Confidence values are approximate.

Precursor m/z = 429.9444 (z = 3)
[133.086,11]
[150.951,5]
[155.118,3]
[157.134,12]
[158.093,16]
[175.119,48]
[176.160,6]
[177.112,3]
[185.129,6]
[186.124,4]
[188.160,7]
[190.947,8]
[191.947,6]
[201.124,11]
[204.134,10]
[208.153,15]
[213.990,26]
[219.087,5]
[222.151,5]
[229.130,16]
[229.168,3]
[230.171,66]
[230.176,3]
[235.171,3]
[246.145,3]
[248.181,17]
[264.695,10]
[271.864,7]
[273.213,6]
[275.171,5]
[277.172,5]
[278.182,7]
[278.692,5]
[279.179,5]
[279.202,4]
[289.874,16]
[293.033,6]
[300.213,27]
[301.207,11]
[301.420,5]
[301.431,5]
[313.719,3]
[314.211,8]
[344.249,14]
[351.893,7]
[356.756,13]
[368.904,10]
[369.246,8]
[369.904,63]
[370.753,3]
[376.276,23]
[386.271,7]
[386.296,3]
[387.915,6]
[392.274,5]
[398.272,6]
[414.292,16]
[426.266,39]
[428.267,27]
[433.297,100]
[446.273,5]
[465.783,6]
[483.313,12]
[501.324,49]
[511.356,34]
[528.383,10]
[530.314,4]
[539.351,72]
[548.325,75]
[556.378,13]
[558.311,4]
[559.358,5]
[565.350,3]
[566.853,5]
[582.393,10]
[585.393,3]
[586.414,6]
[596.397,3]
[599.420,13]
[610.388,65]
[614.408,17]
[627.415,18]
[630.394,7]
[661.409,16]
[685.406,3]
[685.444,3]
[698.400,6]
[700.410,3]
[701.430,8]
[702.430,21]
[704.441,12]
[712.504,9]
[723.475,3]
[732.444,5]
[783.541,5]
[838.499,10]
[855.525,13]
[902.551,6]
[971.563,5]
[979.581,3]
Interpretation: (+229.16)-RGIALDGK(+229.16), 50%; else (+229.16)-RGLALDGK(+229.16), 50%
I/L variants: identical fragment masses.
Neutral mass: 1286.811 Da
What each peak is for the first candidate: 433.297 is y2, 548.325 is y3, 539.351 is b3-17, 230.171 is cleaved tag, 610.388 is b4-17, 426.266 is b2-17, 428.267 is b6^2, 376.276 is y1, 627.415 is b4, 661.409 is y4, 556.378 is b3, 599.420 is a4, 855.525 is b6, 528.383 is a3, 838.499 is b6-17, 314.211 is b4^2, 386.271 is b1, 902.551 is y7, 732.444 is y5, 222.151 is b2^2, 278.692 is b3^2, 530.314 is y3-18, 370.753 is b5^2, 723.475 is b5-17

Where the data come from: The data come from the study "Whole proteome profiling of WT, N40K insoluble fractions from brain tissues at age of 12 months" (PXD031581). Material from Mus musculus was analysed. Recorded for this sample: run type: fraction series; material: hippocampus; time: 12 months of age; extract: RIPA-insoluble fraction (8 M urea, 2% SDS); tmt mix: wild type and N40K transgenic; fraction: 15. Digest: trypsin. Instrument: Q Exactive HF; fragmentation: HCD.